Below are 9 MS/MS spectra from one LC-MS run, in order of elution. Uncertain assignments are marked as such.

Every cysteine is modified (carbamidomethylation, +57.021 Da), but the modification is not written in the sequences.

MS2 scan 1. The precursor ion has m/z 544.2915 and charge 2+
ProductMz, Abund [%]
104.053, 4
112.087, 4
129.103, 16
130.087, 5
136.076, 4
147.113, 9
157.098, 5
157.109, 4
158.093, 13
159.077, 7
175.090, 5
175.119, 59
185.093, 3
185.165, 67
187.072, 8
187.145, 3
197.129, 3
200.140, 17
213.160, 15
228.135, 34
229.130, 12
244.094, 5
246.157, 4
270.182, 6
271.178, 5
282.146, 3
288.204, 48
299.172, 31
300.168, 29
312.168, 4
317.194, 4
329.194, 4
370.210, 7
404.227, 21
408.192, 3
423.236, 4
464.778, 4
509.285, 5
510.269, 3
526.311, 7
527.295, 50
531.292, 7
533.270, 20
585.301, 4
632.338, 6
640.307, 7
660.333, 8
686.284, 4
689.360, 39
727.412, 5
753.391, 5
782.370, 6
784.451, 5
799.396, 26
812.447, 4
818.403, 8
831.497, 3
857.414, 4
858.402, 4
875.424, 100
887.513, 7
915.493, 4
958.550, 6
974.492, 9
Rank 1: LVGEGVEGATR (0.98)
Monoisotopic mass: 1086.5669 Da
Cleavages seen: 8 of 10
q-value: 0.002
Measured neutral mass: 1086.568 Da
Fragment annotation:
- 175.119: y1
- 404.227: y4
- 533.270: y5
- 632.338: y6
- 689.360: y7
- 818.403: y8
- 875.424: y9
- 974.492: y10
- 213.160: b2
- 270.182: b3
- 157.109: y1-H2O
- 158.093: y1-NH3
- 329.194: y3-H2O
- 857.414: y9-H2O
- 858.402: y9-NH3
- 185.165: a2
- 129.103: internal VG-CO
- 157.098: internal VG
- 159.077: internal GE-CO
- 187.072: internal GE
- 244.094: internal GEG
- 112.087: immonium R-NH3

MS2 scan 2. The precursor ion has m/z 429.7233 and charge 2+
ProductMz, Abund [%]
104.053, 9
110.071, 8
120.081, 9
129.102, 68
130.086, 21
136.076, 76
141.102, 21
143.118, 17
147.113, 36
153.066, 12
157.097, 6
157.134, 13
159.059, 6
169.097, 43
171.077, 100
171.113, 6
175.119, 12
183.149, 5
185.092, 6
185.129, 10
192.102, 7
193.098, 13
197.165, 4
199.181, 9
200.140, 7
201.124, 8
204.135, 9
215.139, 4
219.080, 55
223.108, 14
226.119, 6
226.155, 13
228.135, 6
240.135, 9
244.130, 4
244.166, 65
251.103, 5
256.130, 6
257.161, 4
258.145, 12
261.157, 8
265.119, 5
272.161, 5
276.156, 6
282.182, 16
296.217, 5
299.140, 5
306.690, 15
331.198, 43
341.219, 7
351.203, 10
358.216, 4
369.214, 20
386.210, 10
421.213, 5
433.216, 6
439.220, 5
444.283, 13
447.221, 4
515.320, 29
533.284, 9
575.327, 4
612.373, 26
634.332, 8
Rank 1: DMPAISPK (0.98)
Monoisotopic mass: 857.4317 Da
Cleavages seen: 6 of 7
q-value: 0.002
Measured neutral mass: 857.432 Da
Fragment annotation:
- 147.113: y1
- 244.166: y2
- 331.198: y3
- 444.283: y4
- 515.320: y5
- 612.373: y6
- 306.690: y6²⁺
- 129.102: y1-H2O
- 130.086: y1-NH3
- 226.155: y2-H2O
- 219.080: a2
- 421.213: precursor-NH3²⁺
- 272.161: internal AIS
- 282.182: internal PAI
- 369.214: internal PAIS
- 104.053: immonium M

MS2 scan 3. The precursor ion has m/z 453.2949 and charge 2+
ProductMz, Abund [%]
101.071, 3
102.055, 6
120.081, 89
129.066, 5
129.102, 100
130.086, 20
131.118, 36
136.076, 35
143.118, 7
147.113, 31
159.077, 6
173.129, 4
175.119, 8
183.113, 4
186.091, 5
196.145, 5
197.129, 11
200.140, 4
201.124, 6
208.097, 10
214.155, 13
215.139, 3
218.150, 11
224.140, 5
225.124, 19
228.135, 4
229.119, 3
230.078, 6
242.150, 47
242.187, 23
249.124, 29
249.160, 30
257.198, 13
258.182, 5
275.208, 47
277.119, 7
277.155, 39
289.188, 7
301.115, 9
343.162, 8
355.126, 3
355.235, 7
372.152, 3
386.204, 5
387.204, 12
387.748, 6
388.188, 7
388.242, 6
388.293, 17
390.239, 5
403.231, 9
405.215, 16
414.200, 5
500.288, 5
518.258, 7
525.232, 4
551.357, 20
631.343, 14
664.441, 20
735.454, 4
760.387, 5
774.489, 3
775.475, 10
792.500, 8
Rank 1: IQIYIKK (0.98)
Monoisotopic mass: 904.5746 Da
Cleavages seen: 6 of 6
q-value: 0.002
Measured neutral mass: 904.575 Da
Fragment annotation:
- 147.113: y1
- 275.208: y2
- 388.293: y3
- 551.357: y4
- 664.441: y5
- 792.500: y6
- 242.150: b2
- 355.235: b3
- 129.102: y1-H2O
- 130.086: y1-NH3
- 257.198: y2-H2O
- 258.182: y2-NH3
- 775.475: y6-NH3
- 388.242: y6-NH3²⁺
- 224.140: b2-H2O
- 225.124: b2-NH3
- 500.288: b4-H2O
- 214.155: a2
- 390.239: internal IYI
- 405.215: internal QIY
- 101.071: immonium Q
- 136.076: immonium Y

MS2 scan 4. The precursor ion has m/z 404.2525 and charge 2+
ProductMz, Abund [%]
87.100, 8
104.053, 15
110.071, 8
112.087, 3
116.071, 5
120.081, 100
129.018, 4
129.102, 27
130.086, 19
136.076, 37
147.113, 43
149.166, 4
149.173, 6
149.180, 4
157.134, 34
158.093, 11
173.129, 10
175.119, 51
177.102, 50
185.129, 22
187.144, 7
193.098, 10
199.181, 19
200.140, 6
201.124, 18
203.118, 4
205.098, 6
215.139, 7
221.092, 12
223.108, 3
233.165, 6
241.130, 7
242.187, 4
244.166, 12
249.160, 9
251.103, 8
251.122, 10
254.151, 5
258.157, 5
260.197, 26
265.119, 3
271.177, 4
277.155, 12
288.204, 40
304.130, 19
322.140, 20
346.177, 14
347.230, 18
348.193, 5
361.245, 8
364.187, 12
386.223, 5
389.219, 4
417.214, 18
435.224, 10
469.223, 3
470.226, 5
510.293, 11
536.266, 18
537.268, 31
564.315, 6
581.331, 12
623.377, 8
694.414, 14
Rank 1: IALYSIK (0.95)
Monoisotopic mass: 806.4902 Da
Cleavages seen: 6 of 6
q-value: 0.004
Measured neutral mass: 806.490 Da
Fragment annotation:
- 147.113: y1
- 260.197: y2
- 347.230: y3
- 510.293: y4
- 623.377: y5
- 694.414: y6
- 185.129: b2
- 129.102: y1-H2O
- 130.086: y1-NH3
- 242.187: y2-H2O
- 157.134: a2
- 346.177: internal LYS-H2O
- 348.193: internal ALY
- 364.187: internal LYS
- 435.224: internal ALYS
- 136.076: immonium Y

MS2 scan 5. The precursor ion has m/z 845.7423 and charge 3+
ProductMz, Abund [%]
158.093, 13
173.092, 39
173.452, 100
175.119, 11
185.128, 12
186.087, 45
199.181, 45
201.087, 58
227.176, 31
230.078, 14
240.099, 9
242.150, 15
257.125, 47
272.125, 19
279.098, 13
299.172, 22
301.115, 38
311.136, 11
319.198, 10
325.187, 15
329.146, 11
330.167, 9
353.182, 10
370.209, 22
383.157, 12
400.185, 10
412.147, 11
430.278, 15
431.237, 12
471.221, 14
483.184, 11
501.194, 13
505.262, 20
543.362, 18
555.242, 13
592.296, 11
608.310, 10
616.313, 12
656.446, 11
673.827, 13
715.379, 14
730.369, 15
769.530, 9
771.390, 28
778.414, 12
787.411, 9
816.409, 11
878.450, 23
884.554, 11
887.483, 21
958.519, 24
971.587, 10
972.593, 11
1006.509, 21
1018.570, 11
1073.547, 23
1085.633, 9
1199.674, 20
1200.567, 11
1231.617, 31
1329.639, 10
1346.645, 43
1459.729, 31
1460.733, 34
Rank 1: no peptide assigned
Measured neutral mass: 2534.205 Da

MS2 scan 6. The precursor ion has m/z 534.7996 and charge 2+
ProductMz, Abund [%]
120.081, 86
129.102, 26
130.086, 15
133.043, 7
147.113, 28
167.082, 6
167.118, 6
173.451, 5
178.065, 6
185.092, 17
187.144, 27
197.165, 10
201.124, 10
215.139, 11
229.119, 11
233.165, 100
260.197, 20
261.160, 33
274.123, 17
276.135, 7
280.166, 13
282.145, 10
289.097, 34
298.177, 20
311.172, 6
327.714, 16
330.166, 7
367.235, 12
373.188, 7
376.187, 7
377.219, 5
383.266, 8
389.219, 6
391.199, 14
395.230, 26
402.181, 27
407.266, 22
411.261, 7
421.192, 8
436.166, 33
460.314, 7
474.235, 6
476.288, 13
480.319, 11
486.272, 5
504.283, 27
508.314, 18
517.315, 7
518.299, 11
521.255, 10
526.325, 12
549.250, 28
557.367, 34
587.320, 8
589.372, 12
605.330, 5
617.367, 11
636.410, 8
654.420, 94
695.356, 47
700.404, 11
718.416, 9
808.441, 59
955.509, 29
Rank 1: IFLCQFLK (0.90)
Monoisotopic mass: 1067.5838 Da
Cleavages seen: 6 of 7
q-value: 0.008
Measured neutral mass: 1067.585 Da
Fragment annotation:
- 147.113: y1
- 260.197: y2
- 407.266: y3
- 695.356: y5
- 808.441: y6
- 955.509: y7
- 261.160: b2
- 129.102: y1-H2O
- 130.086: y1-NH3
- 517.315: y4-H2O
- 518.299: y4-NH3
- 233.165: a2
- 389.219: internal QFL
- 402.181: internal LCQ
- 421.192: internal FLC
- 436.166: internal CQF
- 549.250: internal FLCQ
- 120.081: immonium F
- 133.043: immonium C(cam)
Probably mixed in: KFDIITLDPPSLIK/3 at m/z 533.98, with b3 391.199, y4 460.314, b4 504.283, y5 557.367, b5 617.367, y6 654.420, b6 718.416

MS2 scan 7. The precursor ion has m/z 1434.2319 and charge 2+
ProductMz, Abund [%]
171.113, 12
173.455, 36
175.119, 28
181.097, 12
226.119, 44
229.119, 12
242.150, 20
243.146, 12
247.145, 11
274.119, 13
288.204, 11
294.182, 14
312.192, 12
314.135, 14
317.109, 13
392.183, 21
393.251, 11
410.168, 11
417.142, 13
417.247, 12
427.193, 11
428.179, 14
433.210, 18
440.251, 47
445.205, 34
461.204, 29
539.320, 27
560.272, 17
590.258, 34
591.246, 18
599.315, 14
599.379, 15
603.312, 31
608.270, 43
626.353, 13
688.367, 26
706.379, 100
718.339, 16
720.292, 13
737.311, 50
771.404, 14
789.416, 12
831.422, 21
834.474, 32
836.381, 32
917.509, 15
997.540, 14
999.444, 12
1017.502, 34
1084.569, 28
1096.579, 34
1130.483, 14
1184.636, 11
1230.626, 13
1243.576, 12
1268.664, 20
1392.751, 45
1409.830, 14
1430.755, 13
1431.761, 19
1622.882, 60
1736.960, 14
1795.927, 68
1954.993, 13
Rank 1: no peptide assigned
Measured neutral mass: 2866.449 Da
A peptide near this m/z would explain some peaks: DSNKYEVYMLPTLQVSYKPTDFVK/2 at m/z 1433.22, with b3 317.109, y3 393.251, b4 445.205, b5 608.270, y6 706.379, b6 737.311, y7 834.474, b7 836.381, y8 997.540, b8 999.444, y9 1084.569, b9 1130.483, y14 1622.882

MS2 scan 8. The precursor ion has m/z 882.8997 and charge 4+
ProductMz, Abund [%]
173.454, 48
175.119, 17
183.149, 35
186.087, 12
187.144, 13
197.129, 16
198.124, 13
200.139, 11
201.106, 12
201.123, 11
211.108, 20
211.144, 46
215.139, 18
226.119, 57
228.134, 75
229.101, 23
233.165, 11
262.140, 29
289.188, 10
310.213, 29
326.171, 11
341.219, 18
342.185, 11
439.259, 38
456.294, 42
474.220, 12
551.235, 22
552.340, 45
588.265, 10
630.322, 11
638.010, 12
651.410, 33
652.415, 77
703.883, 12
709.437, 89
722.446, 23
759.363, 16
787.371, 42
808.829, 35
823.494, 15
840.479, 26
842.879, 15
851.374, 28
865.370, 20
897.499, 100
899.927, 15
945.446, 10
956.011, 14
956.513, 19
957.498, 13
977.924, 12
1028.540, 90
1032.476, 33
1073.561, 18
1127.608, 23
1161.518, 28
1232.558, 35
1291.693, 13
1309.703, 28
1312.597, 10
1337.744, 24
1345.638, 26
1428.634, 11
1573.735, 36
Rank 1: unknown
Measured neutral mass: 3527.570 Da

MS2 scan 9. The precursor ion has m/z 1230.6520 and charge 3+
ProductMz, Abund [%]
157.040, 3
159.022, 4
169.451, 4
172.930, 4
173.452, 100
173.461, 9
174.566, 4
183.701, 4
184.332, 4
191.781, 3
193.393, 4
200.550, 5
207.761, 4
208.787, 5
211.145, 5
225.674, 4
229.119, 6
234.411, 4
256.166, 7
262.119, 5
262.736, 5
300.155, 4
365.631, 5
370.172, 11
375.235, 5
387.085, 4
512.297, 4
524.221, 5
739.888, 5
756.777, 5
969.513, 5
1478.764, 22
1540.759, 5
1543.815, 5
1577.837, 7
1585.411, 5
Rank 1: unidentified
Measured neutral mass: 3688.934 Da

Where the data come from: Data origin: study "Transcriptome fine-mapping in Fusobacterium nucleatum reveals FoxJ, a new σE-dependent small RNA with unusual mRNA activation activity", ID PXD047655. The sample derives from Fusobacterium nucleatum subsp. nucleatum ATCC 23726. Sample conditions: strain: ATCC 23726; material: cells; genome: NZ_CP028109.1. Digestion enzyme: trypsin. Spectra from Orbitrap Fusion, fragmentation method HCD.